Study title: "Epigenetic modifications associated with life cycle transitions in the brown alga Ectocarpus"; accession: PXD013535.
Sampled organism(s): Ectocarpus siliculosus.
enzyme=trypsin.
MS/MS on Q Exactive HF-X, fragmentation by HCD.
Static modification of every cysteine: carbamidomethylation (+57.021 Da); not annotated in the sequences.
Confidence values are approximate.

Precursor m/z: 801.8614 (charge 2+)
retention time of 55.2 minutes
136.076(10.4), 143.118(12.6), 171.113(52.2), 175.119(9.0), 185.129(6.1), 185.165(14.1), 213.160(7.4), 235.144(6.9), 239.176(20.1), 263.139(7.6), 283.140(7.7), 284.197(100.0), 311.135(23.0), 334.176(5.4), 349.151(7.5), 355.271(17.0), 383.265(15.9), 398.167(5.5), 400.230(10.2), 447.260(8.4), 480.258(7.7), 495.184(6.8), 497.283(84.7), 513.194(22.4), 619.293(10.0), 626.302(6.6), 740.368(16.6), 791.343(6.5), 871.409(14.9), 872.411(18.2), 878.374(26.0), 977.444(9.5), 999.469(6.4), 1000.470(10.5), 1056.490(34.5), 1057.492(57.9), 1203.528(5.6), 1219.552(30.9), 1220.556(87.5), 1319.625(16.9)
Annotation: 619.293 y5; 791.343 y7; 878.374 y8; 977.444 y9; 311.135 b4; 398.167 b5; 513.194 b6; 495.184 b6-H2O; 283.140 a4
Sequence: (pyro)-QAGASDLVSGDAK(me)EEE
Estimated confidence: highly likely
Competing matches: nothing close
Elemental formula: C65H103N17O30; Error: +1.6 ppm; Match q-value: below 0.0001; From protein: Vacuolar proton pump subunit B (Esi_0111_0009, D8LCT6); Organism: Ectocarpus siliculosus; Precursor neutral mass: 1601.708 Da; Stretches of unproven order: Q1-A4, G10-D11, A12-E16
Probably mixed in: VALVYGQMNEPPGAR (2+), giving 171.113 b2; 175.119 y1; 284.197 b3; 383.265 b4; 400.230 y4; 497.283 y5; 740.368 y7; 871.409 y8; 999.469 y9; 1056.490 y10; 1219.552 y11